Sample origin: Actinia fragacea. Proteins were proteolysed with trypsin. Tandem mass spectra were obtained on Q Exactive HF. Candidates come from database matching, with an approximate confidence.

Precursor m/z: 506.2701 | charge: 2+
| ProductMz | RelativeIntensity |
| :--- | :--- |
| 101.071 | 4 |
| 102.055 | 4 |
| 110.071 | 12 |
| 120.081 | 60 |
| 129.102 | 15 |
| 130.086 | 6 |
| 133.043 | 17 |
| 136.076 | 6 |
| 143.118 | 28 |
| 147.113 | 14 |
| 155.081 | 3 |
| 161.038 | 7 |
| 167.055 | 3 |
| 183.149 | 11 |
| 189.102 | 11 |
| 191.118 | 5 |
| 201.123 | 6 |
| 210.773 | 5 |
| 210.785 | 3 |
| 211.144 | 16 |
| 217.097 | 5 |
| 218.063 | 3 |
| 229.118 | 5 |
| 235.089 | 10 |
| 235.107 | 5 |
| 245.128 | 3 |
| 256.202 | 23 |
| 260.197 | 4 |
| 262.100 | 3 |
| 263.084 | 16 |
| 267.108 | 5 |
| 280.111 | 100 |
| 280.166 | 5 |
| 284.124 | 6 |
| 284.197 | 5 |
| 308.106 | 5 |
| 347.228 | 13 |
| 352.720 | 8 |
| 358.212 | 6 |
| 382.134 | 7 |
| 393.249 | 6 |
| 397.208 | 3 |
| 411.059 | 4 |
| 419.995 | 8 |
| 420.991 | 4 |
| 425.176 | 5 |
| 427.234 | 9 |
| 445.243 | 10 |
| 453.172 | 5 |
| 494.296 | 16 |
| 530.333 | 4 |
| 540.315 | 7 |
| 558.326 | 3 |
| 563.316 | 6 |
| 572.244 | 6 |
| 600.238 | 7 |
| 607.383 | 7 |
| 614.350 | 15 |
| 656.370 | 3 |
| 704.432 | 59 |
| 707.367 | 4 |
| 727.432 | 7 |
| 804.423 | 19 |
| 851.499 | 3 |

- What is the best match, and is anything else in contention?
  #1 C[+57.0215]FPLFSLK (0.99)

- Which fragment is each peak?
  120.081 [imm F], 129.102 [y1-H2O], 130.086 [y1-NH3], 133.043 [a1], 147.113 [y1], 183.149 [internal PL-CO], 201.123 [internal SL], 211.144 [internal PL], 217.097 [internal FS-H2O], 235.107 [internal FS], 245.128 [internal FP], 260.197 [y2], 280.111 [a2], 308.106 [b2], 347.228 [y3], 352.720 [y6 2+], 358.212 [internal FPL], 445.243 [internal PLFS], 494.296 [y4], 558.326 [internal PLFSL], 607.383 [y5], 704.432 [y6], 851.499 [y7]

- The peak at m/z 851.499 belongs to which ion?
  The ion observed at m/z 851.499 is y7. It represents the last 7 residues (FPLFSLK), charge 1+.